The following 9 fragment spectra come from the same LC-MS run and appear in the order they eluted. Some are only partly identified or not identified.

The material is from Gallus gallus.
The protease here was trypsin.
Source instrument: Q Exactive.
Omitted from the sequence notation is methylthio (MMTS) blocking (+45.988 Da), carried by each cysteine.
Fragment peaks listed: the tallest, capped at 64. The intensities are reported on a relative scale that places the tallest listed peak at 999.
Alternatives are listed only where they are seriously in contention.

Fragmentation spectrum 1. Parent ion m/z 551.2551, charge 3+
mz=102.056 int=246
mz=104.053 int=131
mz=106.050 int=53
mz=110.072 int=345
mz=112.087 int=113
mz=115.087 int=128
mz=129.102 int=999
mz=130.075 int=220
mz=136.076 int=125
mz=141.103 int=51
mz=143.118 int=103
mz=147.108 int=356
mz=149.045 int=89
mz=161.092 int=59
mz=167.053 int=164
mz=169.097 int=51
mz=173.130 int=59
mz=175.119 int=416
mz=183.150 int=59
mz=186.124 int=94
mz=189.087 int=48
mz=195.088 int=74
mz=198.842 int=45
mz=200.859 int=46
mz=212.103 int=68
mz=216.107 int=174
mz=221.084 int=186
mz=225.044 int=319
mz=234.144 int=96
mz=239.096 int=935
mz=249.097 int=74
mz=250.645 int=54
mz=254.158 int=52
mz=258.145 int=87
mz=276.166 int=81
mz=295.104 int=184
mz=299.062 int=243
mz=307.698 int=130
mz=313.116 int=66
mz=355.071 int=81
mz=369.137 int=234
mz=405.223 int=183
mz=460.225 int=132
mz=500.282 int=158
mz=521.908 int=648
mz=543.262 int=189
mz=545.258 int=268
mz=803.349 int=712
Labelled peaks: nothing assigned
Best candidate: no confident match

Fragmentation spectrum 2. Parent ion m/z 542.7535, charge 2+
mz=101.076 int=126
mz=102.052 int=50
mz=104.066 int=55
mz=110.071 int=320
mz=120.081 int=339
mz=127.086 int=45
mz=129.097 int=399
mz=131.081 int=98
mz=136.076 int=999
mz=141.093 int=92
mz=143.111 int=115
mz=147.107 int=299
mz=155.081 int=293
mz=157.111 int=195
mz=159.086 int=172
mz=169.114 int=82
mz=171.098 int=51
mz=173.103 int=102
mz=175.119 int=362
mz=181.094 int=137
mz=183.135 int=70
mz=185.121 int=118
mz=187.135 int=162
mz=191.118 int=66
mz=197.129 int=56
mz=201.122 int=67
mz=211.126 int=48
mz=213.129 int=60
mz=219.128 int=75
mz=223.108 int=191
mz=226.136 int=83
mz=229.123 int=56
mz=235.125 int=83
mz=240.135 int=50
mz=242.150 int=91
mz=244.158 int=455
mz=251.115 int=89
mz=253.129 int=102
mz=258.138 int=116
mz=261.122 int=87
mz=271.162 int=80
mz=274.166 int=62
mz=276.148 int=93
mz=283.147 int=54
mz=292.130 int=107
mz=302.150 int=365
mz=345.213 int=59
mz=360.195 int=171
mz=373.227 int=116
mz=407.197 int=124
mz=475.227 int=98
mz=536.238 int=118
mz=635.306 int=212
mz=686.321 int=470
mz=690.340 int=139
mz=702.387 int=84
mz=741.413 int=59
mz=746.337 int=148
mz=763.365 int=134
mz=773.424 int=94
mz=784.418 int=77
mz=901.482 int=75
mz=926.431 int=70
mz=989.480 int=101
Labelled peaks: 131.081 -> a2; 136.076 -> imm Y; 407.197 -> y3; 536.238 -> y4; 635.306 -> y5; 746.337 -> y6-NH3; 763.365 -> y6; 926.431 -> y7
Best candidate: ASYQVEMEK
Match confidence: 0.85

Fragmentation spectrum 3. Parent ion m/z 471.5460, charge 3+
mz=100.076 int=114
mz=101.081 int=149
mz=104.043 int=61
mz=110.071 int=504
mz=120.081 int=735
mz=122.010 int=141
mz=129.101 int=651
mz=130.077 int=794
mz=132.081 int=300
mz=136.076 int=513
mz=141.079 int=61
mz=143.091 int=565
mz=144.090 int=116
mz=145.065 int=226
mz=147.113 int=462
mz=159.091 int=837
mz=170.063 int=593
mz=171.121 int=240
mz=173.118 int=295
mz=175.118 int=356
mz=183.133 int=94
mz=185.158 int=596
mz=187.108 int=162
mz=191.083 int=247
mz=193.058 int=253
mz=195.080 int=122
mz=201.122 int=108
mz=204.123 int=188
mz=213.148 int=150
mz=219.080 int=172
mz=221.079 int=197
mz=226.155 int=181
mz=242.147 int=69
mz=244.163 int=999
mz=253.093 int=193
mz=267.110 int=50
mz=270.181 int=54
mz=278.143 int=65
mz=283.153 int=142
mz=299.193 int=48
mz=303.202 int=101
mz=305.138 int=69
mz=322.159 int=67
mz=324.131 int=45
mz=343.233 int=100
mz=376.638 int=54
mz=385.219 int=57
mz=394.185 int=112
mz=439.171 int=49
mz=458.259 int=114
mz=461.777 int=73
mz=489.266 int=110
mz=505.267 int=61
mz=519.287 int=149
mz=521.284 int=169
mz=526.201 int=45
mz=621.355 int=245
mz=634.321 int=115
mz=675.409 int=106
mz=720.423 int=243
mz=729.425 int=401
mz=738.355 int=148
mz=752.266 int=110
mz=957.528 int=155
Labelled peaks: 110.071 -> imm H; 129.101 -> y1-H2O; 147.113 -> y1; 159.091 -> imm W; 226.155 -> y2-H2O; 244.163 -> y2; 343.233 -> y3; 376.638 -> b6-NH3²⁺; 439.171 -> b3; 458.259 -> y4; 526.201 -> b4; 752.266 -> b6-NH3
Best candidate: WDHSQDWDVPK
Match confidence: 0.95

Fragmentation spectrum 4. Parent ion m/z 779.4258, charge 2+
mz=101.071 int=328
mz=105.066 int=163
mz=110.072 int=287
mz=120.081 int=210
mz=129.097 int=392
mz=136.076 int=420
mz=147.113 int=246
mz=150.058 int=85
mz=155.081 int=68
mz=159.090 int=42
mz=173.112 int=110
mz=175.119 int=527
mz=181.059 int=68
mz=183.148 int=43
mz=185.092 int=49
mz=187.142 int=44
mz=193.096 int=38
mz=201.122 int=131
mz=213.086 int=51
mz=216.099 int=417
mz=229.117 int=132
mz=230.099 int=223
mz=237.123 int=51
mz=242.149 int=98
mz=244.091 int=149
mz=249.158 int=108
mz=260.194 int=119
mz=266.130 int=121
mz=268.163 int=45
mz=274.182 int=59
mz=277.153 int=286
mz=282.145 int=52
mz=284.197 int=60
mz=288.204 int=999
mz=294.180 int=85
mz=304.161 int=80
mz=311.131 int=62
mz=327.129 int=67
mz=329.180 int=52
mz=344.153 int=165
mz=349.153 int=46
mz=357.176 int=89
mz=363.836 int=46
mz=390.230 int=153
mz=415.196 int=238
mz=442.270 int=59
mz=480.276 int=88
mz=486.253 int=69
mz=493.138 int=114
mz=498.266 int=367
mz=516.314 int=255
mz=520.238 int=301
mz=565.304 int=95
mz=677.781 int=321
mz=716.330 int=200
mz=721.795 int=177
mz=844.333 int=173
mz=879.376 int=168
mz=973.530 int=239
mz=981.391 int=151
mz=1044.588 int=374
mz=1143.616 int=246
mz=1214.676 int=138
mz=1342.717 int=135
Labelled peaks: 101.071 -> imm Q; 110.072 -> imm H; 120.081 -> imm F; 147.113 -> y1; 216.099 -> b2; 242.149 -> int AVA; 277.153 -> y2-NH3; 294.180 -> y2; 327.129 -> b3-NH3; 329.180 -> int VAGT; 344.153 -> b3; 415.196 -> b4; 480.276 -> y4; 973.530 -> y9; 1044.588 -> y10; 1214.676 -> y12; 1342.717 -> y13
Best candidate: SQQAVAGTVHVSVFK
Match confidence: 0.80

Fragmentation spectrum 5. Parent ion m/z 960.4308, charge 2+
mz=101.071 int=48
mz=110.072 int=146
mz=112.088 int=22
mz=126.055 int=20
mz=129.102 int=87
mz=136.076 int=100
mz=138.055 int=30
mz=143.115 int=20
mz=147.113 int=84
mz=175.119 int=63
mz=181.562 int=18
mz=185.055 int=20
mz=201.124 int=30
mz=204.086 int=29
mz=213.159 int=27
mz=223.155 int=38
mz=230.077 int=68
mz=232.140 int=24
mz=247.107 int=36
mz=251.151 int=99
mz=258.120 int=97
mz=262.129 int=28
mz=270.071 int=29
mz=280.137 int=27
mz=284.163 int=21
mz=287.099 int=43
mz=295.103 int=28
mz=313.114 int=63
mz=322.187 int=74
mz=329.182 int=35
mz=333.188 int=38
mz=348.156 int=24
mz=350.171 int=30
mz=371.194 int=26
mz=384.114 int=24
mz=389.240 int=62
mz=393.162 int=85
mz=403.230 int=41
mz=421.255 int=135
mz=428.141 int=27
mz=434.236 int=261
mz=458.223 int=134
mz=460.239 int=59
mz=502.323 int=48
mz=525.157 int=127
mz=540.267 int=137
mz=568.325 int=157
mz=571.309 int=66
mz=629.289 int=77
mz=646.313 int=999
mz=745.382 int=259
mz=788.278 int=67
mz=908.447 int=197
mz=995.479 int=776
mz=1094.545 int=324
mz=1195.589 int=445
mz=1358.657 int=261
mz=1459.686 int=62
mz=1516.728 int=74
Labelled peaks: nothing assigned
Best candidate: no reliable match
Several fragments fit a peptide of similar m/z: DNGDGTYTVSYVPDTTGR (2+), giving 175.119 -> y1; 230.077 -> b2; 232.140 -> y2; 287.099 -> b3; 333.188 -> y3; 434.236 -> y4; 646.313 -> y6; 745.382 -> y7; 908.447 -> y8; 995.479 -> y9; 1094.545 -> y10; 1195.589 -> y11; 1358.657 -> y12; 1516.728 -> y14

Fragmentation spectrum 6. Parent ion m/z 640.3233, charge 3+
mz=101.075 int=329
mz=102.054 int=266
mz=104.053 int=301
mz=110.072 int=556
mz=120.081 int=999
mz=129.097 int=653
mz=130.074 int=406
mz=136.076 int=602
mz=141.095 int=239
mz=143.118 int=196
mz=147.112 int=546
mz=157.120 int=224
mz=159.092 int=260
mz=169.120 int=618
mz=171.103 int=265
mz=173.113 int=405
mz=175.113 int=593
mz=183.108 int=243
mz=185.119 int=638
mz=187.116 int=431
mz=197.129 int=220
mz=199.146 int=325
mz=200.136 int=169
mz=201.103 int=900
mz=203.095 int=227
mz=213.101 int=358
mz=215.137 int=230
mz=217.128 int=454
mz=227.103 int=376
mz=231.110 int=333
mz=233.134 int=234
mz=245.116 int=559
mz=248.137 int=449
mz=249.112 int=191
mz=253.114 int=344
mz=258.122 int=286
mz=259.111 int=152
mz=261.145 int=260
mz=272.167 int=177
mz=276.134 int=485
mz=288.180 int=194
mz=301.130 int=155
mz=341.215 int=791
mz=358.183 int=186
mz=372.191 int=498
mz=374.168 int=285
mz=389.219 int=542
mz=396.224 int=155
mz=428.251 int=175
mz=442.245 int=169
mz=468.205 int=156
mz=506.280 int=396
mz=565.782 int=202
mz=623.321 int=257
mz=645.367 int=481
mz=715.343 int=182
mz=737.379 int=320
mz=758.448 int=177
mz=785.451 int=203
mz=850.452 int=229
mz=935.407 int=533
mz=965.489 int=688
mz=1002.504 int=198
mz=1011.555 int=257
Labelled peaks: nothing assigned
Best candidate: not identified

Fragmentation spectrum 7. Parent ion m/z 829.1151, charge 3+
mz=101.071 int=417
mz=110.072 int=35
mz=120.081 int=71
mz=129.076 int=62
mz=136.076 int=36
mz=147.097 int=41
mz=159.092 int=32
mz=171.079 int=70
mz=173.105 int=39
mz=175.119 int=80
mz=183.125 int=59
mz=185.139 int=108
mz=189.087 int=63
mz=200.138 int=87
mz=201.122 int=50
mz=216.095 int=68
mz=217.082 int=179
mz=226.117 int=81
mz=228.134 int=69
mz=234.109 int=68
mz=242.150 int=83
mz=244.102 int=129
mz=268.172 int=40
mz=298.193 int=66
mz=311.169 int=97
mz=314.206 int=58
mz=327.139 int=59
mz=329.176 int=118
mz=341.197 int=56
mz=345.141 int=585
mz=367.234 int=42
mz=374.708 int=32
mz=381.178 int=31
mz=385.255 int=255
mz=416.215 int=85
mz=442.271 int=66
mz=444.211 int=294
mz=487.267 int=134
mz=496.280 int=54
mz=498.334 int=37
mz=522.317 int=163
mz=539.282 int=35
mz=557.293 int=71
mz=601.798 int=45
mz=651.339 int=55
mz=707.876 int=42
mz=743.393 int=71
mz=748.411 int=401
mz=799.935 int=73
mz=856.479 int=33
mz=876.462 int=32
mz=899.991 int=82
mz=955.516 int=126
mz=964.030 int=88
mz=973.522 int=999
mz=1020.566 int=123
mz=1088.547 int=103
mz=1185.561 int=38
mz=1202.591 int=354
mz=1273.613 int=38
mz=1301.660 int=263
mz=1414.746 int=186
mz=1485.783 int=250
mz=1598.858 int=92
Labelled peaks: nothing assigned
Best candidate: no confident match

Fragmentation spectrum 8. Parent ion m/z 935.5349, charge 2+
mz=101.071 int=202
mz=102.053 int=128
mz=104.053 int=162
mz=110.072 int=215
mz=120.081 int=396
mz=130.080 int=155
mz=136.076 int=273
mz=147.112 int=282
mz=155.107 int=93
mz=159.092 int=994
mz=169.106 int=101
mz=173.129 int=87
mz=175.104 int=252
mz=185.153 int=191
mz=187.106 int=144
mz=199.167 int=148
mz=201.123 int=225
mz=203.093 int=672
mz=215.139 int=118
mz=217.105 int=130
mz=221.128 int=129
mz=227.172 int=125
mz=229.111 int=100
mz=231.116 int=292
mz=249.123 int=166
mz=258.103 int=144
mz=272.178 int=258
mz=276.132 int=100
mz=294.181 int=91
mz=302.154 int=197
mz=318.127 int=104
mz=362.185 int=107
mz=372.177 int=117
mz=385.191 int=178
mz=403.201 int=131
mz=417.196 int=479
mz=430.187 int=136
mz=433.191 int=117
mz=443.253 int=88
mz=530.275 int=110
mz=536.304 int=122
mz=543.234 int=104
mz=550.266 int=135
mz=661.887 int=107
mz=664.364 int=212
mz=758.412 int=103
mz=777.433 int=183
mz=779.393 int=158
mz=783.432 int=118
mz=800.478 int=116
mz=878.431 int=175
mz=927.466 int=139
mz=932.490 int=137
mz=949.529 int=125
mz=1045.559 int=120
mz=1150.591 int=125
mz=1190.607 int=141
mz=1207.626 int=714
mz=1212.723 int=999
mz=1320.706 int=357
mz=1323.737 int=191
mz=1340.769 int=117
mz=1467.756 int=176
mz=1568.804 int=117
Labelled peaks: 101.071 -> imm Q; 102.053 -> imm E; 104.053 -> imm M; 147.112 -> y1; 159.092 -> imm W; 231.116 -> b2; 417.196 -> b3; 530.275 -> b4; 661.887 -> y12-H2O²⁺; 800.478 -> y7; 1212.723 -> y11; 1323.737 -> y12-NH3; 1340.769 -> y12
Best candidate: VMWIQPTTLQELVALK
Match confidence: 0.45

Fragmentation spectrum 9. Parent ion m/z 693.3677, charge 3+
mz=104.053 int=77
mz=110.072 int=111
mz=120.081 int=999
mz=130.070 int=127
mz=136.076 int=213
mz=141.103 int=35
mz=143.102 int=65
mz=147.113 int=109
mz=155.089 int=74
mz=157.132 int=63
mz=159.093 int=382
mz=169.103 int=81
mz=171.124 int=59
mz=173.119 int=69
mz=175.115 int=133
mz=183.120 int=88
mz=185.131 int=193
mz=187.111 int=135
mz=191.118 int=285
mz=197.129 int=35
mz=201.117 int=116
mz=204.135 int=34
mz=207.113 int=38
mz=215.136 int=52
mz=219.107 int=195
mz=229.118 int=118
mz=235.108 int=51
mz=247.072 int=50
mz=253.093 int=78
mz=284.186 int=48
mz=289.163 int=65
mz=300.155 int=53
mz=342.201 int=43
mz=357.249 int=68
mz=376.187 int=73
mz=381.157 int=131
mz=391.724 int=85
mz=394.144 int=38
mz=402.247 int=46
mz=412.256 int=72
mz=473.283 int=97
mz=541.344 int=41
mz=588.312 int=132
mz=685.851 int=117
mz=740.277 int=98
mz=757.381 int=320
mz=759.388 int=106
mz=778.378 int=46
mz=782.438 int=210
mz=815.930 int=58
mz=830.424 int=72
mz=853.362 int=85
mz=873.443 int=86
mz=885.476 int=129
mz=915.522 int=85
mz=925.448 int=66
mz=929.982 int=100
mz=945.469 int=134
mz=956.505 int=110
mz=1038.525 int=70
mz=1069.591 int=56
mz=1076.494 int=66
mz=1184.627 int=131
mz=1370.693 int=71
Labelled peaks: nothing assigned
Best candidate: unidentified
Several fragments fit a peptide of similar m/z: DHQPCIIFMDEIDAIGGR (3+), giving 253.093 -> b2; 289.163 -> y3; 402.247 -> y4; 473.283 -> y5; 588.312 -> y6; 945.469 -> y9